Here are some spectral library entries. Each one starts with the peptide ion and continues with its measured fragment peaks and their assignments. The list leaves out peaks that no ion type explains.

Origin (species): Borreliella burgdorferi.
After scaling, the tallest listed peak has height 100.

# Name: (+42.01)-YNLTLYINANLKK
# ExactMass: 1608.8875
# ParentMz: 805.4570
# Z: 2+
#Ion m/z	RA	Annotation
129.102	100	y(1)-H2O
147.113	40	y(1)
810.412	27	b(6)
923.497	30	b(7)
1037.529	65	b(8)
1108.572	28	b(9)
1222.609	73	b(10)
1335.690	69	b(11)
END
How sure: fairly confident, 90%